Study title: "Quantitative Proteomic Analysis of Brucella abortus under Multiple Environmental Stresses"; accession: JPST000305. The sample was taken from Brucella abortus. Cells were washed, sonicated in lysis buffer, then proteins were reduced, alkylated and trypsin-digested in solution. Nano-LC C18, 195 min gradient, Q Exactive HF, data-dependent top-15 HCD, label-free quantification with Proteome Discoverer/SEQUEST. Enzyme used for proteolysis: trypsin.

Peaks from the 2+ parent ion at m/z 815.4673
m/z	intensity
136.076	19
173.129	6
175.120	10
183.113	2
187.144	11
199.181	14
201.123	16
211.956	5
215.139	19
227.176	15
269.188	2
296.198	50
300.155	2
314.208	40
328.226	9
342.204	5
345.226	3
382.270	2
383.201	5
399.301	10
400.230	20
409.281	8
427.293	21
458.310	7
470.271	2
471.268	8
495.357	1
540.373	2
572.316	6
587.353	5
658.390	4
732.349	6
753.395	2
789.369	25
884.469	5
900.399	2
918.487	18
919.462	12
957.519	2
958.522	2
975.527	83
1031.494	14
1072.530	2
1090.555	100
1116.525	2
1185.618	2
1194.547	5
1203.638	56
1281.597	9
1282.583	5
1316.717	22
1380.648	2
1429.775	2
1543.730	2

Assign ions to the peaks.
175.120 = y1 +R, 345.226 = y3 +AV, 458.310 = y4 +L, 587.353 = y5 +E, 658.390 = y6 +A, 975.527 = y9 +GPY, 1090.555 = y10 +D, 1203.638 = y11 +I, 1316.717 = y12 +L, 201.123 = b2 +IS, 314.208 = b3 +I, 427.293 = b4 +L, 540.373 = b5 +I, 957.519 = y9-H2O, 1185.618 = y11-H2O, 183.113 = b2-H2O, 296.198 = b3-H2O, 409.281 = b4-H2O, 173.129 = a2, 199.181 = internal IL-CO, 227.176 = internal IL, 342.204 = internal LID, 136.076 = Imm-Y

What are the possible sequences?
ISILIDGPYAELAVR, 99%